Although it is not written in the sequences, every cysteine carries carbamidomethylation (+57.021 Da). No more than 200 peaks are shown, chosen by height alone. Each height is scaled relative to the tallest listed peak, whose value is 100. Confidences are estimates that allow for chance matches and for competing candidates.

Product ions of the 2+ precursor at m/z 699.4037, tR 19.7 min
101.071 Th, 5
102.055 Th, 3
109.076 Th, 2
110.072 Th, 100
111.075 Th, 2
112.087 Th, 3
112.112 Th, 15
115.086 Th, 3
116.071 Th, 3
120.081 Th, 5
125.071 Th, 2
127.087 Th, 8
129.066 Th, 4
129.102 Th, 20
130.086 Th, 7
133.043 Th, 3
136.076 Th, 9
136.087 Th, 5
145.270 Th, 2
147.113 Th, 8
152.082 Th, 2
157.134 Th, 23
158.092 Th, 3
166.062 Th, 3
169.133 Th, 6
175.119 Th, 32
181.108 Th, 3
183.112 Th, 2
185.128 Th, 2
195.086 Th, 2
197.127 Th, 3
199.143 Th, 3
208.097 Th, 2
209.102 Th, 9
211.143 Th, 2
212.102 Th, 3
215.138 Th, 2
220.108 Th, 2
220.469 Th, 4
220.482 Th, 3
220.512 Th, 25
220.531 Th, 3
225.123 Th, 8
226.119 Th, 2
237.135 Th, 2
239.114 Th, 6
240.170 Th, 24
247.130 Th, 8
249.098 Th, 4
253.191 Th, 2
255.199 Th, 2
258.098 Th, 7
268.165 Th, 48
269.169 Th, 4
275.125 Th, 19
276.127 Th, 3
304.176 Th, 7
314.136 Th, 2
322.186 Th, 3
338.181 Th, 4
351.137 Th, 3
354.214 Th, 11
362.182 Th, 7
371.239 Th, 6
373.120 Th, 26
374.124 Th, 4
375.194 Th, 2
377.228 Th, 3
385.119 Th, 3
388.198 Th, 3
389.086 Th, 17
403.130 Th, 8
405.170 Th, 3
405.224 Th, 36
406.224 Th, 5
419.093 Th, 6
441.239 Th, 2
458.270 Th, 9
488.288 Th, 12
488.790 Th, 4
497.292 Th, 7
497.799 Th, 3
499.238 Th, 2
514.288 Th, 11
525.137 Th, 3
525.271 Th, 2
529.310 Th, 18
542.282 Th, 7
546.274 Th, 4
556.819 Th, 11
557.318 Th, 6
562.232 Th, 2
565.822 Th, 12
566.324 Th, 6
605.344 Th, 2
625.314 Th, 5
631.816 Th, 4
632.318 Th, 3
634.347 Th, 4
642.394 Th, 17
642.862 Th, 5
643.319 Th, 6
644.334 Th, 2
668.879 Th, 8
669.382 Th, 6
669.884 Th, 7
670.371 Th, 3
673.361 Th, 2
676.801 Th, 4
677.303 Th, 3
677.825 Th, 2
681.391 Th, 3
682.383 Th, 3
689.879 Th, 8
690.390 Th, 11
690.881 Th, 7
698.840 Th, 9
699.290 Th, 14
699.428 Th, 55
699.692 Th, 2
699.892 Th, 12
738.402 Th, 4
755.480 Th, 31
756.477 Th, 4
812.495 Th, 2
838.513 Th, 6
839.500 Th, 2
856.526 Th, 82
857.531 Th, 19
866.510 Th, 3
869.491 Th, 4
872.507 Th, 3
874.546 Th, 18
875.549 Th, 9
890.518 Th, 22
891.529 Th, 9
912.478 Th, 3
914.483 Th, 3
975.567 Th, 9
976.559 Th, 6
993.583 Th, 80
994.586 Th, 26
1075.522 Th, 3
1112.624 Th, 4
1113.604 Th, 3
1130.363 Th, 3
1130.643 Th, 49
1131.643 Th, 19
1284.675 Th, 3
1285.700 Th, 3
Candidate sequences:
- [Delta:H(2)C(2)]-IQHHTLLASPVR (0.85)
Bond coverage: 9 of 11
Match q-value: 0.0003
From protein: Alpha-2-macroglobulin (A2M, Q7SIH1)
Protein's organism: Bos taurus
Explained peaks: 175.119 (y1); 371.239 (y3); 458.270 (y4); 529.310 (y5); 642.394 (y6); 755.480 (y7); 856.526 (y8); 993.583 (y9); 497.292 (y9(2+)); 1130.643 (y10); 565.822 (y10(2+)); 268.165 (b2); 405.224 (b3); 542.282 (b4); 869.491 (b7); 514.288 (b9(2+)); 158.092 (y1-NH3); 354.214 (y3-NH3); 838.513 (y8-H2O); 839.500 (y8-NH3); 975.567 (y9-H2O); 488.288 (y9-H2O(2+)); 1112.624 (y10-H2O); 1113.604 (y10-NH3); 556.819 (y10-H2O(2+)); 388.198 (b3-NH3); 625.314 (b5-H2O); 738.402 (b6-H2O); 112.112 (a1); 240.170 (a2); 377.228 (a3); 157.134 (internal-LA-CO); 169.133 (internal-PV-CO); 185.128 (internal-LA); 197.127 (internal-PV); 215.138 (internal-TL); 239.114 (internal-HT); 247.130 (internal-HH-CO); 275.125 (internal-HH); 101.071 (imm. Q); 110.072 (imm. H); 112.087 (imm. R-NH3); 111.075 (imm. H+i); 269.169 (b2+i); 276.127 (internal-HH+i); 406.224 (b3+i); 488.790 (y9-H2O(2+)+i); 557.318 (y10-H2O(2+)+i); 566.324 (y10(2+)+i); 756.477 (y7+i); 857.531 (y8+i); 994.586 (y9+i); 1131.643 (y10+i)

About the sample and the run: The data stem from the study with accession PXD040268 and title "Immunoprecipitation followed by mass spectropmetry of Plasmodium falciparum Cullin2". The sample analysed here came from Plasmodium falciparum 3D7. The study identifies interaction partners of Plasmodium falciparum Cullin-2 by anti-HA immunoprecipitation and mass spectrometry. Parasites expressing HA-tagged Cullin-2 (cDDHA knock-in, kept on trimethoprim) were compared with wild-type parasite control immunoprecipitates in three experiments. Sample details: material: asexual blood-stage parasites (saponin-isolated); extract: anti-HA immunoprecipitate. The protease here was trypsin. Tandem mass spectra were obtained on Q Exactive HF by means of HCD fragmentation.